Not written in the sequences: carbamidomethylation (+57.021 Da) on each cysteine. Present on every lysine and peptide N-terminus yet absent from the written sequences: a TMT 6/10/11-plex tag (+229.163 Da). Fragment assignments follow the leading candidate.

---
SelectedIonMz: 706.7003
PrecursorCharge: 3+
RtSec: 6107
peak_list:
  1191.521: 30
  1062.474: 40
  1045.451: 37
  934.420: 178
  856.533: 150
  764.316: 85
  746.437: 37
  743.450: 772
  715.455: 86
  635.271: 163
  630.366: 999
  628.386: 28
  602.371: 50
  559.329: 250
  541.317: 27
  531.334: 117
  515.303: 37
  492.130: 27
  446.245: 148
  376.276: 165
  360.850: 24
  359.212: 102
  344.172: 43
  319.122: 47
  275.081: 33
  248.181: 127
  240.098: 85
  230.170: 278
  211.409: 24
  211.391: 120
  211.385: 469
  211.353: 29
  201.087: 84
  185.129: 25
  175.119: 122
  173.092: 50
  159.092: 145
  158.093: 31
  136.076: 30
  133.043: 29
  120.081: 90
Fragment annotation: y1 (175.119), y4 (635.271), y5 (764.316), y7 (934.420), y8 (1062.474), y9 (1191.521), b1 (359.212), b2 (446.245), b3 (559.329), b4 (630.366), b5 (743.450), b6 (856.533), y1-NH3 (158.093), y2-NH3 (344.172), y8-NH3 (1045.451), b3-H2O (541.317), a3 (531.334), a4 (602.371), a5 (715.455), internal-AE-CO (173.092), internal-LA (185.129), internal-AE (201.087), internal-NC (275.081), imm C(cam) (133.043), imm W (159.092), tag ion (230.170)
Proposed sequence: ESLALIAEQGLENCWR
Confidence: 99%
Molecular formula: C89[13C]4H149N24[15N]O29S
Theoretical neutral mass: 2117.0778 Da
Error: +0.6 ppm
Share of listed intensity explained: 75%
Cleavages seen: 12 of 15
Protein: Alanine--glyoxylate aminotransferase (Agxt, O35423)
Position in protein: 296-311
Species: Mus musculus
Precursor neutral mass: 2117.079 Da
Order not shown by the fragments: G10-L11, N13-W15

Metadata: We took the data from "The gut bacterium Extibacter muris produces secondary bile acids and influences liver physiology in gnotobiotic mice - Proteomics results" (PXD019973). The material is from Mus musculus. The sample: material: liver. Proteins were digested with trypsin. Mass spectrometer used: Q Exactive HF.